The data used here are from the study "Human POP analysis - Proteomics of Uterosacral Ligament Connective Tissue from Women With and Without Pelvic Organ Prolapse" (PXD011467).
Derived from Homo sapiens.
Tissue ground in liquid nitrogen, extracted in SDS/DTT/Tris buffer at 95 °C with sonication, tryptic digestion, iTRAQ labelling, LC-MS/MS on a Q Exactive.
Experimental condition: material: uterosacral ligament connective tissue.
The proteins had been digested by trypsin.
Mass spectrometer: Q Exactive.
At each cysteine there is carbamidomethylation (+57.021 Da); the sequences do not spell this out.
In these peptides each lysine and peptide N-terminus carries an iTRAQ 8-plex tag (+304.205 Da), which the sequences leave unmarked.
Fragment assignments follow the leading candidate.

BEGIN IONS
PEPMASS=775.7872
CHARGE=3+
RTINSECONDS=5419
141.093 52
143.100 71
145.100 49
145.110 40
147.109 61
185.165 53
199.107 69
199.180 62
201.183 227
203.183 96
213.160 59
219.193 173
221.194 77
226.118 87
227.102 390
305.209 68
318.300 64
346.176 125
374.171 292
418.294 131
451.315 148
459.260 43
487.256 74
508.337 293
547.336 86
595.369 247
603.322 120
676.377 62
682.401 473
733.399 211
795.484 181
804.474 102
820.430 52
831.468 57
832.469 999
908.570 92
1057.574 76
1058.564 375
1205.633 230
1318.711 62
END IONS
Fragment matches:
  832.469 b5
  682.401 y4
  227.102 internal PQ[+0.9840]
  1058.564 b7
  508.337 y2
  374.171 internal PQ[+0.9840]F
  595.369 y3
  1205.633 b8
  733.399 b4
  795.484 y5
  451.315 y1
  418.294 b1
  804.474 a5
  908.570 y6
  547.336 b2
  487.256 internal PQ[+0.9840]FL
  199.107 internal PQ[+0.9840]-CO
  305.209 cleaved tag
  1318.711 b9
  676.377 b3
  213.160 internal LV
  185.165 internal LV-CO
Best hit: IEEGVPQ[+0.9840]FLVLISSGK (95%)
Intensity explained: 75%
Backbone bonds with an ion: 14 of 15
Protein match: Collagen alpha-3(VI) chain (COL6A3, P12111)
Residues: 1332-1347
Species: Homo sapiens
Neutral mass: 2324.340 Da